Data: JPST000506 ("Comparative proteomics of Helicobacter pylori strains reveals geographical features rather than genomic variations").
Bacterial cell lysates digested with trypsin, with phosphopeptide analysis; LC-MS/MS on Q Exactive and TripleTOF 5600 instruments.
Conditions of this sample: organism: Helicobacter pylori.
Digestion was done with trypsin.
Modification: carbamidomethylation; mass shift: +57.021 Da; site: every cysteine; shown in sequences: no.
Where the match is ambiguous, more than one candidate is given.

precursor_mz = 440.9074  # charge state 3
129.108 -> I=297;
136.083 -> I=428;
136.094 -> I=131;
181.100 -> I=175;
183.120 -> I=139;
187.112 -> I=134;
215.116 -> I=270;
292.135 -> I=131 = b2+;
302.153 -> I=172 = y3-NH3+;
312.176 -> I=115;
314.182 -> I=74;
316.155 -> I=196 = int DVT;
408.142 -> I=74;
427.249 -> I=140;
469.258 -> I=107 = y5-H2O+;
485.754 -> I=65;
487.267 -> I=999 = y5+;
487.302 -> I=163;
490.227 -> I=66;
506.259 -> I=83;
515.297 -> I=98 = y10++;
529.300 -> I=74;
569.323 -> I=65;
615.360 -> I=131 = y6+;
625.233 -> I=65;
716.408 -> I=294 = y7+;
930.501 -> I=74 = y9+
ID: YQVDVTKPAGSR
Confidence in the match: probable, 90%
Lower-ranked matches: none found
PTMs: none
Molecular formula: C57H93N17O19
Precursor error: +12.9 ppm
Explained intensity: 46%
Measured neutral mass: 1319.700 Da
Residues the ladder does not order: Y1-Q2, D4-V5, P8-R12